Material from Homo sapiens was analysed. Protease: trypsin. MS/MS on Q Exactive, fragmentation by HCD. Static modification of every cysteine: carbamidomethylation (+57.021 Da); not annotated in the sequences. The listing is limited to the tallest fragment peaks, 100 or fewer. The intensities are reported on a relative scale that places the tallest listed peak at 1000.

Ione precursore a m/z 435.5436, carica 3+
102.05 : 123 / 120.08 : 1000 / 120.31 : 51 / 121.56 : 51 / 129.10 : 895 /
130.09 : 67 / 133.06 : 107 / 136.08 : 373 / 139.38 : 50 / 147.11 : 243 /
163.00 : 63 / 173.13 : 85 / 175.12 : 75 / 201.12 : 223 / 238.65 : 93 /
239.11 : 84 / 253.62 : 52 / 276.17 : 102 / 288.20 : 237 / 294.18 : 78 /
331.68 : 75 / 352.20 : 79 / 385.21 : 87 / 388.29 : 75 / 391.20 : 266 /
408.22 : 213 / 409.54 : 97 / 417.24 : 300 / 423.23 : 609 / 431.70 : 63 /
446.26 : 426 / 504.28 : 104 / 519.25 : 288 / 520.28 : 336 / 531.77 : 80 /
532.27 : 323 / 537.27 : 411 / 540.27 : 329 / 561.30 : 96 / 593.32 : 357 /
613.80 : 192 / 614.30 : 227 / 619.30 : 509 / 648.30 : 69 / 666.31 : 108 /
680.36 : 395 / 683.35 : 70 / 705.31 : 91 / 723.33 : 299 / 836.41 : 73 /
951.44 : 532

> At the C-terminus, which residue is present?
K, that is, lysine.

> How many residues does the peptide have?
It has 11 residues.

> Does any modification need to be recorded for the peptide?
No reportable modification.

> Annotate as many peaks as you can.
147.11: y1
294.18: y2
408.22: y3
537.27: y4
666.31: y5
239.11: b2
129.10: y1-18
130.09: y1-17
276.17: y2-18
391.20: y3-17
519.25: y4-18
648.30: y5-18
102.05: Imm-E
120.08: Imm-F

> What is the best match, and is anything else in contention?
THEGLTEENFK
Posterior probability: 99%
Looks chimeric with: THLAPYSDELR, 3+, precursor 434.55. Ions: y1 175.12, y2 288.20, b3 352.20, y3 417.24, b4 423.23, b5 520.28, y4 532.27, y5 619.30, b6 683.35